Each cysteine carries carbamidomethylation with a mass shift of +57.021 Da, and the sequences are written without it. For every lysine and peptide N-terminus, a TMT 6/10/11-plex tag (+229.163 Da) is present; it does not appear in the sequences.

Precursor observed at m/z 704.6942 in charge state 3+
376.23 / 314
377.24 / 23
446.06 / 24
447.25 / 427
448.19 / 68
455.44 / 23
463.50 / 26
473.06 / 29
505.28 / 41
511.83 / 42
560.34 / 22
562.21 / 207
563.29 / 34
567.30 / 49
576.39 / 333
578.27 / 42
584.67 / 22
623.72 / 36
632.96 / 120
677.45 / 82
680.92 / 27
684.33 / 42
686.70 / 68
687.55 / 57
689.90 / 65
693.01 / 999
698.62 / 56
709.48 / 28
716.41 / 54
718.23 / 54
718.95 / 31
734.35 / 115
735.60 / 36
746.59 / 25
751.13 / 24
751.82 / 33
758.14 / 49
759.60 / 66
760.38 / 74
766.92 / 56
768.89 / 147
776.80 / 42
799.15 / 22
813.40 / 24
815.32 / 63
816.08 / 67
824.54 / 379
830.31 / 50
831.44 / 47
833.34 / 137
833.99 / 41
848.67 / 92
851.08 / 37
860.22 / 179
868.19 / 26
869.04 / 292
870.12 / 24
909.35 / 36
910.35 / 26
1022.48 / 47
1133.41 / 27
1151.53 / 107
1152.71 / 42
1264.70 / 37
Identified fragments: {"376.23": "y_1", "447.25": "y_2", "677.45": "y_4", "734.35": "y_5", "505.28": "b_3", "562.21": "b_4", "909.35": "b_6", "1022.48": "b_7", "511.83": "b_7^2", "1151.53": "b_8", "1264.70": "b_9", "632.96": "b_9^2", "689.90": "b_10^2", "768.89": "b_12^2", "869.04": "b_14^2", "716.41": "y_5-18", "824.54": "b_13-18^2", "576.39": "y_3 or b_8^2", "833.34": "b_13^2 or y_13^2", "860.22": "b_14-18^2 or b_14-17^2", "377.24": "y_1 13C", "563.29": "b_4 13C", "910.35": "b_6 13C", "1152.71": "b_8 13C"}
ID: MSGGW(+31.99)ELELNGTEAK (85%); or something else (15%)
PTMs: dioxidation on W5
Calculated mass: 2111.0611 Da
Matched intensity: 56%
Cleavages seen: 11 of 14
Organism: Homo sapiens
Neutral mass: 2111.061 Da

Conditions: Material from Homo sapiens was analysed. Lysates reduced (TCEP), alkylated (iodoacetamide), SP3 on-bead Lys-C/trypsin digestion, TMT labelling, pooling, high-pH reversed-phase fractionation into 24 fractions; LC-MS/MS with FAIMS on Orbitrap Fusion. Conditions of this sample: material: cell line lysate. Protease: trypsin. Acquisition: CID on Orbitrap Fusion. MS2 resolution: low (0.5 m/z tolerance).